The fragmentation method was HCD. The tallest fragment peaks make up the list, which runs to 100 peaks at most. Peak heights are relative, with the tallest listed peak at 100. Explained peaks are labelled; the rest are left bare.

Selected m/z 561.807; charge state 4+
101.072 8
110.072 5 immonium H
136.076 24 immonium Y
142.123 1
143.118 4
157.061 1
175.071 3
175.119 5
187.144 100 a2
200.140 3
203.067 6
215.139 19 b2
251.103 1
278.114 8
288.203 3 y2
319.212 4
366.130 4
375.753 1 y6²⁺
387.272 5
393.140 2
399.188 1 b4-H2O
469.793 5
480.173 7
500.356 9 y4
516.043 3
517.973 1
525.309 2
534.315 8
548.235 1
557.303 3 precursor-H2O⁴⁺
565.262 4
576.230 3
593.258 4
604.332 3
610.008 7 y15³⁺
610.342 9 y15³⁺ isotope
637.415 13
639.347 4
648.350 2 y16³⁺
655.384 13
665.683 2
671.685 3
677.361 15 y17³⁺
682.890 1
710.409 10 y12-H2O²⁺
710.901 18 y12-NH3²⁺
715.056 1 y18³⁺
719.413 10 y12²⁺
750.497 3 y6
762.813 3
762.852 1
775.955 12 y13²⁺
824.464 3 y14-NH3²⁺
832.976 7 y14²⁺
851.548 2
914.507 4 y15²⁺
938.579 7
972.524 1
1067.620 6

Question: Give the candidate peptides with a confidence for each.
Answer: TLSDYNIQ(+0.98)KESTLHLVLRL (85%); or something else (15%)

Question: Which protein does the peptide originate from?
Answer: Ubiquitin-ribosomal protein eL40 fusion protein (UBA52, P62987), residues 55 to 73 (shared; other genes: 3).